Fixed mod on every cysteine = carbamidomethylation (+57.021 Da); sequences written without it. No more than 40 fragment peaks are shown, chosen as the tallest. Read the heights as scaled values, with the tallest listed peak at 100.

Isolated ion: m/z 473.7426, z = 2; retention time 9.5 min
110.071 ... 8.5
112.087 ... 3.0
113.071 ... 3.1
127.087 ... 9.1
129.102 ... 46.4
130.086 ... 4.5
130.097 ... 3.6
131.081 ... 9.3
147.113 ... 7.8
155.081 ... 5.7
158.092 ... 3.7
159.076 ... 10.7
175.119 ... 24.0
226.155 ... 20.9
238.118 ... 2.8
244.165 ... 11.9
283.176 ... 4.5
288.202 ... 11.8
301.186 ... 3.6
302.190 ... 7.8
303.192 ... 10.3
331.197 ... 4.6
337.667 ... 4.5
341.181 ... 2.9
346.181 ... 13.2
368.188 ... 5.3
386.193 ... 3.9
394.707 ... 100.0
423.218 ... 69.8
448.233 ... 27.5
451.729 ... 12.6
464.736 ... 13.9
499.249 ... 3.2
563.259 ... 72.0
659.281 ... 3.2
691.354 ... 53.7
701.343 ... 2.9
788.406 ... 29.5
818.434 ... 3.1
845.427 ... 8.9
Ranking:
* TGPKDCLR [0.99]
Modifications: only the fixed ones
Bond coverage: 7 of 7
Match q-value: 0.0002
Source protein: Signal transducing adapter molecule 1 (STAM, Q92783)
Protein positions: 41-48
Organism: Homo sapiens
Measured neutral mass: 945.471 Da
Residues the ladder does not order: none
Fragment assignments: 112.087 imm R-NH3, 127.087 GP-CO internal, 131.081 a2, 155.081 GP internal, 158.092 y1-NH3, 159.076 b2, 175.119 y1, 226.155 PK internal, 238.118 b3-H2O, 283.176 GPK internal, 288.202 y2, 337.667 y5-NH3++, 341.181 PKD internal, 346.181 y5++, 386.193 y6-NH3++, 394.707 y6++, 423.218 y7++, 448.233 y3, 464.736 precursor-H2O++, 499.249 b5, 563.259 y4, 659.281 b6, 691.354 y5, 788.406 y6, 845.427 y7

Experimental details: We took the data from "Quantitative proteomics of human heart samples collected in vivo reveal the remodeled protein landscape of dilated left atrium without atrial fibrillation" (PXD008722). The analysed material came from Homo sapiens. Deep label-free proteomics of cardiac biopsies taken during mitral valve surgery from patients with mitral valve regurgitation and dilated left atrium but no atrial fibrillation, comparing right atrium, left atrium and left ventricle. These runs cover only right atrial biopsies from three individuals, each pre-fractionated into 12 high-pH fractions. The sample: material: right atrium biopsy; clinical group: mitral valve regurgitation; fraction: 1. The proteins had been digested by trypsin. The spectra come from Q Exactive, and fragmentation was by HCD.